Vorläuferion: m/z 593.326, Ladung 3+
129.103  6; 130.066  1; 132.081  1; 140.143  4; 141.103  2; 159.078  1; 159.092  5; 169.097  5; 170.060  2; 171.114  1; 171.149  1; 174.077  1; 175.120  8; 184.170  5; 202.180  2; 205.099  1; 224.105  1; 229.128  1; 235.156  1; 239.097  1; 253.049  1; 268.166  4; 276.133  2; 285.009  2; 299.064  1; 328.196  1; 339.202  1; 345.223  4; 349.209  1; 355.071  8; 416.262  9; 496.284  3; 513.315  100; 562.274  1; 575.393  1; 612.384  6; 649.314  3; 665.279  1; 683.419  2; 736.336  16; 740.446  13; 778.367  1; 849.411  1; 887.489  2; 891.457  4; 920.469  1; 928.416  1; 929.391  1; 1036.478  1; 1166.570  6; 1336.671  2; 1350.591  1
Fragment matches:
| m/z | ion |
|---|---|
| 175.120 | y1 +R |
| 345.223 | y3 +VA |
| 416.262 | y4 +A |
| 513.315 | y5 +P |
| 612.384 | y6 +V |
| 683.419 | y7 +A |
| 740.446 | y8 +G |
| 891.457 | b8 |
| 1166.570 | b11 +FGA |
| 229.128 | y2-17 |
| 328.196 | y3-17 |
| 496.284 | y5-17 |
| 339.202 | b3-17 |
| 141.103 | int(PA-28) |
| 159.078 | int(TG) |
| 169.097 | int(PA) |
| 171.114 | int(AV) |
| 205.099 | int(FG) |
| 268.166 | int(AVP) |
| 276.133 | int(FGA) |
Plausible peptides:
1) IKNFTTGEFGAVPAVAR - confident
Molecular formula: C81H128N22O23
Monoisotopic mass: 1776.9523 Da
Explained intensity: 68%
Bond coverage: 8 of 16
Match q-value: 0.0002
Measured neutral mass: 1776.956 Da
Residues whose order the peaks leave open: I1-E8, V15-A16

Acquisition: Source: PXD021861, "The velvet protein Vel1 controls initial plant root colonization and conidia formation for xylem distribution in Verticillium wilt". Species sampled: Verticillium dahliae JR2. The sample: strain: JR2; material: mycelium; medium: potato dextrose medium; time: 72 h growth; extract: GFP-Trap affinity pull-down. The protease here was trypsin. Acquired on Q Exactive HF. Note that fragments of known charge are reported as if singly charged.